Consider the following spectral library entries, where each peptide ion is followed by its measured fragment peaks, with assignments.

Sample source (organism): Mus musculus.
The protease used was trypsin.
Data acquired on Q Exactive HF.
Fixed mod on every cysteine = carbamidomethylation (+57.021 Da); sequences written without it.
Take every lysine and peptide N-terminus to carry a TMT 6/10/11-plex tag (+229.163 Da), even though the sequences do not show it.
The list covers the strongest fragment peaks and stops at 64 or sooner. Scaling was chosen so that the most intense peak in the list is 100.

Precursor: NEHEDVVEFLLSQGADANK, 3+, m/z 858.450
102.056 5 imm(E)
110.072 13 imm(H)
120.081 17 imm(F)
136.076 3
155.082 3
170.081 3
175.119 6
198.076 4
213.087 3
214.108 3
227.103 3
230.170 35 intact tag
244.093 3 int. GAD
305.661 3 b_3++
312.107 50
327.191 7
329.239 3
330.118 100
345.198 2
370.183 5 b_4++
376.276 23 y_1
400.276 3
410.156 3
427.194 3
427.696 61 b_5++
453.144 4
459.313 3
463.233 20
473.256 4 b_2
477.230 41 b_6++
490.319 7 y_2
505.319 5
512.767 5
513.359 3
526.765 16 b_7++
561.357 13 y_3
574.297 3
577.290 3
585.261 45
591.286 31 b_8++
610.315 5 b_3
628.389 10
664.821 6 b_9++
676.384 7 y_4
705.436 3
723.913 3
739.356 3 b_4
744.404 3
745.400 3
747.417 3 y_5
775.457 6
792.469 3
804.443 12 y_6
854.385 11 b_5
904.500 8
915.474 3 y_7-NH3
953.455 7 b_6
966.536 4
1018.540 4
1019.535 8 y_8
1037.567 3
1052.521 3 b_7
1147.588 3
1181.563 5 b_8
Estimated probability: 0.99